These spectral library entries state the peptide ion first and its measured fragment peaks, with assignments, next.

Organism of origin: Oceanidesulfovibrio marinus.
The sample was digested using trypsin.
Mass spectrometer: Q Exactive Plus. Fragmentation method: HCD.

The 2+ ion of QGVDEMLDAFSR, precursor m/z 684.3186
120.081, 67 (F immonium) | 136.076, 83 | 143.118, 74 | 149.045, 81
167.055, 121 | 168.077, 101 (b2-H2O) | 171.113, 101 | 175.119, 142 (y1)
186.087, 116 (b2) | 213.087, 81 | 221.084, 111 | 225.043, 190
230.170, 133 | 239.095, 260 | 240.134, 71 | 245.076, 144
268.129, 103 (b3-NH3) | 277.118, 65 | 285.009, 108 | 285.155, 80 (b3)
299.061, 156 | 341.017, 121 | 343.253, 62 | 355.069, 460
359.028, 1000 | 376.275, 63 | 382.172, 91 (b4-H2O) | 383.154, 95 (b4-NH3)
429.088, 430 | 466.240, 66 | 473.328, 112 | 480.256, 210 (y4)
512.198, 84 (b5-NH3) | 595.283, 145 (y5) | 652.365, 76 | 675.307, 111 (parent-H2O²⁺)
708.367, 149 (y6) | 839.407, 129 (y7) | 968.450, 70 (y8) | 1083.477, 101 (y9)
Reliability: 0.99

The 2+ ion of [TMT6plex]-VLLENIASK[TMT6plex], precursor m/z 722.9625
110.071, 222 | 120.081, 252 | 136.076, 168 | 169.133, 118
175.119, 196 | 230.170, 1000 (intact tag) | 248.181, 209 | 254.150, 110
301.243, 231 (a1) | 329.238, 557 (b1) | 345.197, 222 | 345.224, 171
353.218, 123 | 360.208, 108 | 376.275, 646 (y1) | 391.285, 127
442.248, 155 | 442.322, 278 (b2) | 463.307, 178 (y2) | 473.328, 138
489.359, 149 | 534.344, 284 (y3) | 546.596, 140 | 549.232, 154
555.406, 190 (b3) | 658.319, 129 | 658.379, 110 | 684.447, 153 (b4)
713.951, 131 (parent-H2O²⁺) | 714.452, 168 (parent-NH3²⁺) | 761.471, 170 (y5) | 787.418, 357
798.492, 124 (b5) | 890.517, 166 (y6) | 899.576, 317 | 955.517, 117
1003.599, 134 (y7) | 1116.681, 252 (y8) | 1286.776, 237 | 1287.780, 282
Reliability: 0.99